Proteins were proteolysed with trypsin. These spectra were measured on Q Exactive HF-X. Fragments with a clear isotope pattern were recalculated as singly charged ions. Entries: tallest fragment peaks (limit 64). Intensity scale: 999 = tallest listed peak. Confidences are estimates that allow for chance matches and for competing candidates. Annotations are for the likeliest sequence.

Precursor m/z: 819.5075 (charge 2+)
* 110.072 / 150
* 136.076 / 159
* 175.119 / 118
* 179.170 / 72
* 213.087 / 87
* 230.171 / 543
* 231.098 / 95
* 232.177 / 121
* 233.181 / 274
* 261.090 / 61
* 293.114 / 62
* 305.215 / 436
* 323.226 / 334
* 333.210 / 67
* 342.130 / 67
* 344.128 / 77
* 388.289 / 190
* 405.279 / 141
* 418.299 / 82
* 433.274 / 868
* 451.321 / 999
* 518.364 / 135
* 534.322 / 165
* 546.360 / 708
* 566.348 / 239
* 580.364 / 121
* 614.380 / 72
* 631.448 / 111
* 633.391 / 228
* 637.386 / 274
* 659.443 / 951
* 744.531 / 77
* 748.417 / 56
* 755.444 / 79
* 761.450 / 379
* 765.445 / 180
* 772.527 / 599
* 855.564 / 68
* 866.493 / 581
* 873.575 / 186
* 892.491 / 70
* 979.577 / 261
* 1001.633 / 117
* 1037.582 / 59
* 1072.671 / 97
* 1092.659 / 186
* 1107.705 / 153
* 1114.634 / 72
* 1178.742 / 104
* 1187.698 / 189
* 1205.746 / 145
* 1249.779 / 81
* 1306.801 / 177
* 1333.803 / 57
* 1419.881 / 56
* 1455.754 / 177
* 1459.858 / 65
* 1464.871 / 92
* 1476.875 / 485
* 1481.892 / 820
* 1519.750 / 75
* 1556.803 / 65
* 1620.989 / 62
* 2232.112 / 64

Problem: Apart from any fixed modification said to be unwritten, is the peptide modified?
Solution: Yes. Mods: a TMTpro tag on the N-terminus and a TMTpro tag on K9.

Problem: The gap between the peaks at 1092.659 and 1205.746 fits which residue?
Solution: Taking the difference yields 113.087, in agreement with leucine or isoleucine (L/I), residue mass 113.084.

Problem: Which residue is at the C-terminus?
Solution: K, lysine.

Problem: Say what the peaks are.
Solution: y1 451.321; y2 566.348; y3 637.386; y4 765.445; y5 866.493; y6 979.577; y7 1092.659; y8 1205.746; b1 433.274; b2 546.360; b3 659.443; b4 772.527; b5 873.575; b6 1001.633; b7 1072.671; b8 1187.698; y4-NH3 748.417; b5-H2O 855.564; a1 405.279; a2 518.364; a3 631.448; a4 744.531; cleaved tag 305.215

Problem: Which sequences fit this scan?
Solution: {"(+304.21)-QLLITQADK(+304.21)": 0.99}

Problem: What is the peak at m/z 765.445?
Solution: m/z 765.445 is identified as y4, representing the last 4 residues (QADK), charge 1+.

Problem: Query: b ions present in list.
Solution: b1, b2, b3, b4, b5, b6, b7 and b8.

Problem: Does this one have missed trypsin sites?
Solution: None were missed.

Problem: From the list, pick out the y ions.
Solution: y1, y2, y3, y4, y5, y6, y7 and y8.